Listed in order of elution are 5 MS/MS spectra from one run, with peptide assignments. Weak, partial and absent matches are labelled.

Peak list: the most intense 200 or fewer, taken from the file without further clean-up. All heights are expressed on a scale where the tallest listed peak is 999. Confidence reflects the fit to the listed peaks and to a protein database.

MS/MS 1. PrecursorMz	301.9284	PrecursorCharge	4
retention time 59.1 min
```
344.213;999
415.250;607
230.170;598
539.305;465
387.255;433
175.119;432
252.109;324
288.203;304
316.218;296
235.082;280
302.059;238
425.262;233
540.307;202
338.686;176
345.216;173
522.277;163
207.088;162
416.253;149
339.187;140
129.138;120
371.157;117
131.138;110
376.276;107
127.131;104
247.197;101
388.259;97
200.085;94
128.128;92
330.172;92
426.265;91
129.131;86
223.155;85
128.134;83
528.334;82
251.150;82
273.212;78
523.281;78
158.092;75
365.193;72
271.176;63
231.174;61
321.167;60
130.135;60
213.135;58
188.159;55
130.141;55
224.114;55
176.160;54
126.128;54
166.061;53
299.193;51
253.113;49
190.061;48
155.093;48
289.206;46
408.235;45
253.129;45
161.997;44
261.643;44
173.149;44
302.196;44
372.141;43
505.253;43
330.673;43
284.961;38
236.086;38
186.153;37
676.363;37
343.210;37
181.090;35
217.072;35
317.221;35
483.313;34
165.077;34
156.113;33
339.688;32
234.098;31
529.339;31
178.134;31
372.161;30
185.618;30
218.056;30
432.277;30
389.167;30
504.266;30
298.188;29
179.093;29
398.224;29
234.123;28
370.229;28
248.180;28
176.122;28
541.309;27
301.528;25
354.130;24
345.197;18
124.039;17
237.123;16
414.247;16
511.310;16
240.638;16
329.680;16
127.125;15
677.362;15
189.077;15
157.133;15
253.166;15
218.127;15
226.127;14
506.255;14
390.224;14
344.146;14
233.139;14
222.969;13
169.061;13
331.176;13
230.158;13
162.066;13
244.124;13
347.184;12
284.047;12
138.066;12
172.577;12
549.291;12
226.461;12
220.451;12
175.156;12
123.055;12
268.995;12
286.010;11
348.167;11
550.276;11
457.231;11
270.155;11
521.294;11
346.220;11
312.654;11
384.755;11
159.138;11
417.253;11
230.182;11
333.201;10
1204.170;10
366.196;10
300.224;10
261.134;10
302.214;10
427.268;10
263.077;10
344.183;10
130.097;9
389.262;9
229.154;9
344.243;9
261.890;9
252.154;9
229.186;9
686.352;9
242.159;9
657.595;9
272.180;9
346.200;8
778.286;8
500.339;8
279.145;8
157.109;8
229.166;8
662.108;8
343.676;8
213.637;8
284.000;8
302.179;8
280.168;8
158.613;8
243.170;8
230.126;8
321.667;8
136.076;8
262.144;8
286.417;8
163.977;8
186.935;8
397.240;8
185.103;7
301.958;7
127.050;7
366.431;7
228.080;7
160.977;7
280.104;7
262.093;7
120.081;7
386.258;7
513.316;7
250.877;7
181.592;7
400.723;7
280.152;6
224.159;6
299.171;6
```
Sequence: [TMT6plex]-NAIHNHIR isolated at M+1 99%
Cleavages seen: 7 of 7; Organism: Homo sapiens; Order taken from the database: none
Explained peaks: b1+ 344.213; b2+ 415.250; tag ion 230.170; y4+ 539.305; a2+ 387.255; y1+ 175.119; HN internal 252.109; y2+ 288.203; a1+ 316.218; y3+ 425.262; y4+ isotope 540.307; y5++ 338.686; b1+ isotope 345.216; y4-NH3+ 522.277; b2+ isotope 416.253; y5++ isotope 339.187; reporter 129.138; reporter 131.138; reporter 127.131; a2+ isotope 388.259; reporter 128.128; y5-NH3++ 330.172; y3+ isotope 426.265; reporter 129.131; IH-CO internal 223.155; reporter 128.134; b3+ 528.334; IH internal 251.150; y4-NH3+ isotope 523.281; y1-NH3+ 158.092; IHN internal 365.193; y2-NH3+ 271.176; tag ion isotope 231.174; reporter 130.135; y3++ 213.135; reporter 130.141; HN-CO internal 224.114; reporter 126.128; HN internal isotope 253.113; y2+ isotope 289.206; y3-NH3+ 408.235; y4-NH3++ 261.643; y5-NH3++ isotope 330.673; y5+ 676.363; a1+ isotope 317.221; y5++ 2nd isotope 339.688; b3+ isotope 529.339; HNH internal 389.167; b2-NH3+ 398.224; y1+ isotope 176.122; y4+ 2nd isotope 541.309; b3-NH3+ 511.310; reporter 127.125; y5+ isotope 677.362; y5+++ 226.127; b5++ 390.224; y5-NH3++ 2nd isotope 331.176; y5+++ isotope 226.461; y4++ 270.155; y4-H2O+ 521.294; b1+ 2nd isotope 346.220; b2+ 2nd isotope 417.253; b4++ 333.201; IHN internal isotope 366.196; y3+ 2nd isotope 427.268; a2+ 2nd isotope 389.262; IH internal isotope 252.154; y2-NH3+ isotope 272.180; a3+ 500.339; y1-H2O+ 157.109; y3++ isotope 213.637; y4-NH3++ isotope 262.144; b2-H2O+ 397.240; IH-CO internal isotope 224.159

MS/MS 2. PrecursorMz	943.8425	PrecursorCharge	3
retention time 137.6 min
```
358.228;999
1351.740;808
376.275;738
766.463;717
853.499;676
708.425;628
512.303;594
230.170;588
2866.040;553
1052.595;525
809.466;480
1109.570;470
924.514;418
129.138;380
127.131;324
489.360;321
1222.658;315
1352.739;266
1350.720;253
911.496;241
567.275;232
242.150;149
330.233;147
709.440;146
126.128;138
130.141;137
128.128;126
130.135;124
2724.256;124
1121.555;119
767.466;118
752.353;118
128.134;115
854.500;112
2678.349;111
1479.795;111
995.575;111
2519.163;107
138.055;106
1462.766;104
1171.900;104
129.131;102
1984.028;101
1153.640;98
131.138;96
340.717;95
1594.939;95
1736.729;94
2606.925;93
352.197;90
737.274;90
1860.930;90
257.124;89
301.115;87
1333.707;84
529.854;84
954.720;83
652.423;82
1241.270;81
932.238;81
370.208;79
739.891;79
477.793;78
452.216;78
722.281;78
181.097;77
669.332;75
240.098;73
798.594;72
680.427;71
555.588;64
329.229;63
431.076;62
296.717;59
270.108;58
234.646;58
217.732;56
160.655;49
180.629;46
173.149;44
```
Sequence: [TMT6plex]-QPGPVTN[Deamidated]GQLQQPTTGAASGGYIK[TMT6plex] 95%
Precursor error: -0.6 ppm; Cleavages seen: 17 of 23; Organism: Homo sapiens; Order taken from the database: P2-G3, P4-V5, N7-Q9, P13-T14
Explained peaks: b1+ 358.228; y12+ 1351.740; y1+ 376.275; y5+ 766.463; y6+ 853.499; b5+ 708.425; b3+ 512.303; tag ion 230.170; y9+ 1052.595; b6+ 809.466; b9+ 1109.570; reporter 129.138; reporter 127.131; y2+ 489.360; b10+ 1222.658; y12+ isotope 1352.739; b11+ 1350.720; PGPVTN[Deamidated] internal 567.275; QL internal 242.150; a1+ 330.233; y4+ 709.440; reporter 126.128; reporter 130.141; reporter 128.128; reporter 130.135; y5+ isotope 767.466; reporter 128.134; y6+ isotope 854.500; y13+ 1479.795; y8+ 995.575; y13-NH3+ 1462.766; reporter 129.131; y10+ 1153.640; reporter 131.138; QQ internal 257.124; N[Deamidated]GQ internal 301.115; b11-NH3+ 1333.707; y3+ 652.423; QLQ internal 370.208; a5+ 680.427

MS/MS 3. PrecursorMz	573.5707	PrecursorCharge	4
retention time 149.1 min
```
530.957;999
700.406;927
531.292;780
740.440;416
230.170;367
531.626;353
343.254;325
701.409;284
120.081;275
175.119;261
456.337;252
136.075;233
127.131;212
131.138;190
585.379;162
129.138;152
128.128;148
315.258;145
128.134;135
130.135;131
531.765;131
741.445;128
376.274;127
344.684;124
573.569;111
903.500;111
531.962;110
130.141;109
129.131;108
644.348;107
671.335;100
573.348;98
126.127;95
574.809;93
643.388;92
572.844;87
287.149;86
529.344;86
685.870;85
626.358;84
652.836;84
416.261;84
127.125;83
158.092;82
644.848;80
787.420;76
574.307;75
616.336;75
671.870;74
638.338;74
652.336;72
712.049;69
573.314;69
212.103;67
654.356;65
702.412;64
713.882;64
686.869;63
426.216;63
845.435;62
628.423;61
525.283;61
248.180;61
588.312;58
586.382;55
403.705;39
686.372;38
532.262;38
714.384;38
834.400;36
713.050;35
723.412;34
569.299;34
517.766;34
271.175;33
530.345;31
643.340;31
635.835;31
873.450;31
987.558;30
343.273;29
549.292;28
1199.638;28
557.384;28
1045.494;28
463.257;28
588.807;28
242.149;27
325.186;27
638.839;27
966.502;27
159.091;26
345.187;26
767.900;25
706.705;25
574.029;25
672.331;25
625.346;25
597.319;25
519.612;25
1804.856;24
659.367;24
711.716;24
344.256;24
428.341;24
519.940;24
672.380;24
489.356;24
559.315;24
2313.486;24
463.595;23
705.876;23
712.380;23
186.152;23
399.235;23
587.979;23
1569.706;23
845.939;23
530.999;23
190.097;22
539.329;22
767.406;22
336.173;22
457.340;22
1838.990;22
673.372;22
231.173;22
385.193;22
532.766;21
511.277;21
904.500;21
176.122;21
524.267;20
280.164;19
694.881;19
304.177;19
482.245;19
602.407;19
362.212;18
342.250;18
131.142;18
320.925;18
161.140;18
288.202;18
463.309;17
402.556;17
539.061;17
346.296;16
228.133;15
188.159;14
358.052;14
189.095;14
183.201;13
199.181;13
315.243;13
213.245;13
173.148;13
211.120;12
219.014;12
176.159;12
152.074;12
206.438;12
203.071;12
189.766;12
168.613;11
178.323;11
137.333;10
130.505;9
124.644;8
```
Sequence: [TMT6plex]-LLEDFRNNRYPNLQLR isolated at M+1 99%
Cleavages seen: 14 of 15; Organism: Homo sapiens; Order taken from the database: F5-R6
Explained peaks: y12+++ 530.957; b4+ 700.406; y12+++ isotope 531.292; y6+ 740.440; tag ion 230.170; y12+++ 2nd isotope 531.626; b1+ 343.254; b4+ isotope 701.409; imm F 120.081; y1+ 175.119; b2+ 456.337; imm Y 136.075; reporter 127.131; reporter 131.138; b3+ 585.379; reporter 129.138; reporter 128.128; a1+ 315.258; reporter 128.134; reporter 130.135; y6+ isotope 741.445; y7+ 903.500; y12+++ 3rd isotope 531.962; reporter 130.141; reporter 129.131; y10++ 644.348; reporter 126.127; y5+ 643.388; y4+ 529.344; b9-NH3++ 685.870; y5-NH3+ 626.358; y3+ 416.261; reporter 127.125; y1-NH3+ 158.092; y10++ isotope 644.848; y12-NH3++ 787.420; b8++ 616.336; PN internal 212.103; b4+ 2nd isotope 702.412; y11-NH3++ 713.882; b9-NH3++ 2nd isotope 686.869; b12+++ isotope 588.312; b3+ isotope 586.382; b9-NH3++ isotope 686.372; FRNN internal 532.262; y11-NH3++ isotope 714.384; y6-NH3+ 723.412; y13+++ 569.299; y2-NH3+ 271.175; y4+ isotope 530.345; y10-NH3++ 635.835; a3+ 557.384; b9+++ 463.257; LQ internal 242.149; PNL internal 325.186; b1+ isotope 344.256; a2+ 428.341; b7++ 559.315; b9+++ isotope 463.595; y3-NH3+ 399.235; b12+++ 587.979; b10-NH3++ 767.406; b2+ isotope 457.340; tag ion isotope 231.173; RNN internal 385.193; y7+ isotope 904.500; y1+ isotope 176.122; FR internal 304.177; y6-NH3++ 362.212; reporter 131.142; y2+ 288.202; NL internal 228.133

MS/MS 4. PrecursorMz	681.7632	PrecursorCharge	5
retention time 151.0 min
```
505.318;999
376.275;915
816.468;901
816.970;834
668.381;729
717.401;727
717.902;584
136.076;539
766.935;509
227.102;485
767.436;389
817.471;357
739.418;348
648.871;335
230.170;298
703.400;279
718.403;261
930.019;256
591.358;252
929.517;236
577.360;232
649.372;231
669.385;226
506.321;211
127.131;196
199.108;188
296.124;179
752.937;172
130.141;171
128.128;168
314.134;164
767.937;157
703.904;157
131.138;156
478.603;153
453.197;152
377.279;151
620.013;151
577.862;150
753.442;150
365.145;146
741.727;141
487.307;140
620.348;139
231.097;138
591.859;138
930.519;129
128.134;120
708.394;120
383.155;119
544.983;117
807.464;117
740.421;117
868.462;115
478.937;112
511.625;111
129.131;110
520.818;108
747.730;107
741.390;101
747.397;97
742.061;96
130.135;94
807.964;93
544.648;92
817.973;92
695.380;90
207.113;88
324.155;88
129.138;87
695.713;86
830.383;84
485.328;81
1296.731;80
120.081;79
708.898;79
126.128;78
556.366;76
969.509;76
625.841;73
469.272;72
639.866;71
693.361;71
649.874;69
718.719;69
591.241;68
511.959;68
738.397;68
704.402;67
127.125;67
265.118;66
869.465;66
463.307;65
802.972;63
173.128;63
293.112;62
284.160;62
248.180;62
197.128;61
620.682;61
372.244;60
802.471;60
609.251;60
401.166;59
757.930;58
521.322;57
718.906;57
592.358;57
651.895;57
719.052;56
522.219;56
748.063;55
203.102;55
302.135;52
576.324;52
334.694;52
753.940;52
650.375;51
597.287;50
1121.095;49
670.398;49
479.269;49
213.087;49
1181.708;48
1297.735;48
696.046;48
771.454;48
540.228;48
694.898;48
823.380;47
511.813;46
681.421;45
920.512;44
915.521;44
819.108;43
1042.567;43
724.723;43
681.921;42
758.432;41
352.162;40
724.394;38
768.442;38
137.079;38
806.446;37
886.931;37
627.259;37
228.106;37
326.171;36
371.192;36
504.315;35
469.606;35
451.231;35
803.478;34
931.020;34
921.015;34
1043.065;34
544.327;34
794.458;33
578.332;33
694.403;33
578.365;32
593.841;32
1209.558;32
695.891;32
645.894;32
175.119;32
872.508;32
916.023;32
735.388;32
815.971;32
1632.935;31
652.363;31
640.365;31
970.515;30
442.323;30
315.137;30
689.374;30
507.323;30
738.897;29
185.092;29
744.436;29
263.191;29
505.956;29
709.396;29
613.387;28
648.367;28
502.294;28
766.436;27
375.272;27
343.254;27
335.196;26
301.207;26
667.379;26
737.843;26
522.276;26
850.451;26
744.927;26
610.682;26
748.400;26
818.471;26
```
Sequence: [TMT6plex]-AALAGGTTM[Oxidation]IIDHVVPEPESSLTEAYEK[TMT6plex] isolated at M+1 65% or [TMT6plex]-AALAGGTTMIIDHVVPEP[Oxidation]ESSLTEAYEK[TMT6plex] isolated at M+1 15% or [TMT6plex]-AALAGGTTMIIDHVVP[Oxidation]EPESSLTEAYEK[TMT6plex] isolated at M+1 15%
Organism: Homo sapiens
Explained peaks for the first candidate: y2+ 505.318; y1+ 376.275; y3+ 668.381; imm Y 136.076; y4+ 739.418; tag ion 230.170; y3+ isotope 669.385; y2+ isotope 506.321; reporter 127.131; PES-H2O internal 296.124; reporter 130.141; reporter 128.128; PES internal 314.134; reporter 131.138; PEPE internal 453.197; y1+ isotope 377.279; y2-H2O+ 487.307; reporter 128.134; y4+ isotope 740.421; y5+ 868.462; reporter 129.131; reporter 130.135; PEP internal 324.155; reporter 129.138; b3+ 485.328; b12-CH4SO+ 1296.731; reporter 126.128; b4+ 556.366; y6+ 969.509; reporter 127.125; y5+ isotope 869.465; b2+ 372.244; PESS internal 401.166; TEA internal 302.135; y3++ 334.694; y3-H2O+ 650.375; b11-CH4SO+ 1181.708; b12-CH4SO+ isotope 1297.735; b7+ 771.454; PEPES internal 540.228; DHV internal 352.162; imm Y isotope 137.079; PEPESS internal 627.259; VPE internal 326.171; DHVV internal 451.231; b8+ 872.508; y6+ isotope 970.515; PES internal isotope 315.137; y2+ 2nd isotope 507.323; b5+ 613.387; y3++ isotope 335.196; b1+ 301.207; y5-H2O+ 850.451

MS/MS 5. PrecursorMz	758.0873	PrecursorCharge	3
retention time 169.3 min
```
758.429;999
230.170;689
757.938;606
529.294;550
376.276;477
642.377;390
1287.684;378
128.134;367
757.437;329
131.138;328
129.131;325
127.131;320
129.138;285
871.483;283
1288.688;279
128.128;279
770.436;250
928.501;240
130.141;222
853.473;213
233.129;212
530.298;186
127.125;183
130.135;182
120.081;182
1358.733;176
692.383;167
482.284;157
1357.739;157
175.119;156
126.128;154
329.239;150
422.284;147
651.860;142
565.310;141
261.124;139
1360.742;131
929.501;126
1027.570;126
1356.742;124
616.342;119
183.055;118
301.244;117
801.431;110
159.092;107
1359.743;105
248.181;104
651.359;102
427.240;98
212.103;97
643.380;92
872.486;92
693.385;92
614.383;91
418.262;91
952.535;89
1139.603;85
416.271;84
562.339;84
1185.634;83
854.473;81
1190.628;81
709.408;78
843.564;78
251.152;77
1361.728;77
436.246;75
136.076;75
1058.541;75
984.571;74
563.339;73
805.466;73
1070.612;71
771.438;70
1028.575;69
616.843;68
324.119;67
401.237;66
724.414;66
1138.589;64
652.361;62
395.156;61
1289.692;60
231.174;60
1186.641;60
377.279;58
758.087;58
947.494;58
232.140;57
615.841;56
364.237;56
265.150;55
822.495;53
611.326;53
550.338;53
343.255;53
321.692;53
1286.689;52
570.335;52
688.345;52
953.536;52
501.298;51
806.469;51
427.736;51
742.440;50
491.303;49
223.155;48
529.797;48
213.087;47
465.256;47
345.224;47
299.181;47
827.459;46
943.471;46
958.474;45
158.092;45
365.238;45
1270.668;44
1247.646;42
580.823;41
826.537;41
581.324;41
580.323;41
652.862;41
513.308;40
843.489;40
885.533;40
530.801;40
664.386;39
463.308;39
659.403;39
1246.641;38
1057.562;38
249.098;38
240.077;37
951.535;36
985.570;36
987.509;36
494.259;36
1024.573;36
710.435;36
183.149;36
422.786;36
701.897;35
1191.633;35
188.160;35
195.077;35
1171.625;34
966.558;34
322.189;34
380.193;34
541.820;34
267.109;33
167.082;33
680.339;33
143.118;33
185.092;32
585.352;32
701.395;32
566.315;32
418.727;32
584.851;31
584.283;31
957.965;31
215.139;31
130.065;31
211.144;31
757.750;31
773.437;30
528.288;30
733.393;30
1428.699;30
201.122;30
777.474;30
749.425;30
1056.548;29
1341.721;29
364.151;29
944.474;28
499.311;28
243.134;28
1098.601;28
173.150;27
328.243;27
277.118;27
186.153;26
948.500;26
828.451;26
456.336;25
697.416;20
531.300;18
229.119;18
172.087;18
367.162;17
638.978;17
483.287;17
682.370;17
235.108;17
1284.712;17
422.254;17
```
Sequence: [TMT6plex]-GNQLQTLPYVGFLEHIGR isolated at M+1 99%
Cleavages seen: 16 of 17; Organism: Homo sapiens; Order taken from the database: G1-N2
Explained peaks: tag ion 230.170; b3+ 529.294; b4+ 642.377; y11+ 1287.684; reporter 128.134; reporter 131.138; reporter 129.131; reporter 127.131; reporter 129.138; b6+ 871.483; y11+ isotope 1288.688; reporter 128.128; b5+ 770.436; y8+ 928.501; reporter 130.141; b6-H2O+ 853.473; PY-CO internal 233.129; b3+ isotope 530.298; reporter 127.125; reporter 130.135; imm F 120.081; y4+ 482.284; y1+ 175.119; reporter 126.128; PY internal 261.124; y8+ isotope 929.501; y9+ 1027.570; y7-H2O++ 427.240; b4+ isotope 643.380; b6+ isotope 872.486; a4+ 614.383; b6-H2O+ isotope 854.473; y10+ 1190.628; HI internal 251.152; y7++ 436.246; imm Y 136.076; b7+ 984.571; b5+ isotope 771.438; y9+ isotope 1028.575; b2+ 401.237; y6+ 724.414; y11+ 2nd isotope 1289.692; tag ion isotope 231.174; parent+++ isotope 758.087; y2+ 232.140; y5+ 611.326; a3+ 501.298; a5+ 742.440; HI-CO internal 223.155; y4-NH3+ 465.256; y3+ 345.224; y1-NH3+ 158.092; y11-NH3+ 1270.668; a6+ 843.489; EH-H2O internal 249.098; b7+ isotope 985.570; LP-CO internal 183.149; y10+ isotope 1191.633; b7-H2O+ 966.558; LEH internal 380.193; EH internal 267.109; TL internal 215.139; LP internal 211.144; parent+++ 757.750; LE internal 243.134; b3+ 2nd isotope 531.300; y4+ isotope 483.287

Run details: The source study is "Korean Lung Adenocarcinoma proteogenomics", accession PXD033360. Origin (species): Homo sapiens. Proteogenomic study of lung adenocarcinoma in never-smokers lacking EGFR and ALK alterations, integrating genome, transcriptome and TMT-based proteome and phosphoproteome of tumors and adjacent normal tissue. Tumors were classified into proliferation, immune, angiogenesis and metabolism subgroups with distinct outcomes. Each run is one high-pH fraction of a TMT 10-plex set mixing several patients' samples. Sample details: material: lung tissue; clinical group: never-smoker lung adenocarcinoma without EGFR or ALK alteration; extract: tryptic peptides, high-pH reversed-phase fraction, global proteome; fraction: 14. Proteins were subjected to digestion with trypsin. Setup: Q Exactive, HCD.